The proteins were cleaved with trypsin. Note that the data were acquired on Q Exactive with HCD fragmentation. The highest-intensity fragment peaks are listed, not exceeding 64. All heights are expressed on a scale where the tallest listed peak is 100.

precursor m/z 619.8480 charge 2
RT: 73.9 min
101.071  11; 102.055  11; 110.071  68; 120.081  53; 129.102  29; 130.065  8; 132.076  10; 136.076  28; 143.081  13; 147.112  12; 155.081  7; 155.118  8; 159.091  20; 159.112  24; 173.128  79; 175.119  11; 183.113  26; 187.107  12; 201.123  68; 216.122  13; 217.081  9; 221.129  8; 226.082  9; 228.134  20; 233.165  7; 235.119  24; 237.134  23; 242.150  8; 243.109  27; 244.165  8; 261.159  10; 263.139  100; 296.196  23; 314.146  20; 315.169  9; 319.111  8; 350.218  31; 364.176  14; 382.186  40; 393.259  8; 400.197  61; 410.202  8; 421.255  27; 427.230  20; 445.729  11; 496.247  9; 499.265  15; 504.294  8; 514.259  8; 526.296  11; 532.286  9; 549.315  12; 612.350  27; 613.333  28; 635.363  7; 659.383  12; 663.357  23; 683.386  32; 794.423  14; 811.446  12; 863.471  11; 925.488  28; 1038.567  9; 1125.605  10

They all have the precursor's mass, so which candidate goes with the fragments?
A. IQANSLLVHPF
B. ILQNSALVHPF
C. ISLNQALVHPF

C; ISLNQALVHPF. Matching b and y ions: 8 for A, 6 for B and 10 for C.

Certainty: 99%
Fragment ions:
  101.071 Imm-Q
  110.071 Imm-H
  120.081 Imm-F
  173.128 a2
  183.113 b2-H2O
  201.123 b2
  228.134 int(LN)
  235.119 int(HP)
  237.134 int(VH)
  243.109 int(NQ)
  263.139 y2
  296.196 b3-H2O
  314.146 int(NQA)
  350.218 int(LVH)
  382.186 y3-H2O
  400.197 y3
  421.255 int(ALVH)
  427.230 int(LNQA)
  499.265 y4
  612.350 y5
  683.386 y6
  794.423 y7-NH3
  811.446 y7
  925.488 y8
  1038.567 y9
  1125.605 y10